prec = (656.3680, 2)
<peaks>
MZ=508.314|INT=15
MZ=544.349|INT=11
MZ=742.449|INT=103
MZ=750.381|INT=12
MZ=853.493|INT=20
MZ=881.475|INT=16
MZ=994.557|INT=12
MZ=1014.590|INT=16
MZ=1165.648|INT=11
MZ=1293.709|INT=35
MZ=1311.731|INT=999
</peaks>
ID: (pyro)-QSVGSKPTLLGNK [very likely]
Elemental formula: C57H98N16O19 | Monoisotopic mass: 1310.7194 Da | Precursor mass error: +1.5 ppm | Backbone bonds with an ion: 5 of 12 | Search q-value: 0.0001 | Precursor neutral mass: 1310.721 Da | Residues whose order the peaks leave open: Q1-V3, G4-K6, P7-T8, G11-K13
Matched peaks:
<peaks>
MZ=508.314|INT=15 ?
MZ=544.349|INT=11 y5
MZ=742.449|INT=103 y7
MZ=750.381|INT=12 b8-H2O
MZ=853.493|INT=20 ?
MZ=881.475|INT=16 b9
MZ=994.557|INT=12 b10
MZ=1014.590|INT=16 y10
MZ=1165.648|INT=11 ?
MZ=1293.709|INT=35 ?
MZ=1311.731|INT=999 parent
</peaks>

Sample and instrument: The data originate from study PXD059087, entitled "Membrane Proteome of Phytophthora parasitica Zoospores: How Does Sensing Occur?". Organism of origin: Phytophthora nicotianae. Recorded for this sample: material: zoospore flagella membrane fraction; time: zoospore stage; medium: V8 liquid medium, then 2% water agar for 7 days, zoospores released in water; extract: membrane-enriched (Mem-PER), SDS-PAGE gel band in-gel tryptic digest. Digestion of the proteins employed trypsin. Measured on timsTOF Pro.